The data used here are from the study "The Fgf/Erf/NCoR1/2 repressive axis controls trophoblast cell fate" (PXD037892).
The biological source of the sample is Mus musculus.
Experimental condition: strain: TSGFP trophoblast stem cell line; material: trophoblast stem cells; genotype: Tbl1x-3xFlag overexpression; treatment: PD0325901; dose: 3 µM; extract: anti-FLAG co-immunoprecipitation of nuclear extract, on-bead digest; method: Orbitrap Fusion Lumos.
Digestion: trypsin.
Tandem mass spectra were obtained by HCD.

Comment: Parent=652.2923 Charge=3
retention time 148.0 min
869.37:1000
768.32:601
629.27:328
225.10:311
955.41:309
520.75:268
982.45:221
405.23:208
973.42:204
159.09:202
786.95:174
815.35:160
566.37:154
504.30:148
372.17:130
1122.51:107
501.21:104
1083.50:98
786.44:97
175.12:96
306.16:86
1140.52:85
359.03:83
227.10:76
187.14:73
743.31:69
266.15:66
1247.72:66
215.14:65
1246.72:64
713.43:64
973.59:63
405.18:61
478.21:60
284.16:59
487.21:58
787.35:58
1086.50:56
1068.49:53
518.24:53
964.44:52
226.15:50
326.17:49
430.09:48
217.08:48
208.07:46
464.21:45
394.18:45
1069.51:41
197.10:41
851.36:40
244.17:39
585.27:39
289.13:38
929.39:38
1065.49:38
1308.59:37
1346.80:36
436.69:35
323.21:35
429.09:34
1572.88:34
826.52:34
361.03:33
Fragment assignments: 175.12 = y1 +R, 306.16 = y2 +M, 405.23 = y3 +V, 504.30 = y4 +V, 768.32 = y6 +DC[Methylthio], 869.37 = y7 +T, 982.45 = y8 +L, 1083.50 = y9 +T, 1140.52 = y10 +G, 225.10 = b2 +SH, 372.17 = b3 +F, 501.21 = b4 +E, 629.27 = b5 +Q, 815.35 = b6 +W, 436.69 = b7++ +G, 973.42 = b8 +T, 487.21 = b8++, 1086.50 = b9 +L, 289.13 = y2-NH3, 851.36 = y7-H2O, 964.44 = y8-H2O, 1065.49 = y9-H2O, 1122.51 = y10-H2O, 1308.59 = y11-H2O, 955.41 = b8-H2O, 478.21 = b8-H2O++, 1068.49 = b9-H2O, 585.27 = b10-H2O++, 197.10 = a2, 787.35 = a6, 187.14 = TL-CO internal, 215.14 = TL internal, 217.08 = TD internal, 405.18 = FEQ internal, 159.09 = immonium W
Candidate: SHFEQWGTLTDC[Methylthio]VVMR (0.99)
Modifications: methylthio (MMTS) blocking on C12
Monoisotopic mass: 1953.8536 Da
Mass error: +0.8 ppm
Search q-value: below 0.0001
Source protein: Heterogeneous nuclear ribonucleoprotein A1 (Hnrnpa1, P49312)
Position in protein: 32-47
Protein's organism: Mus musculus
Neutral mass: 1953.855 Da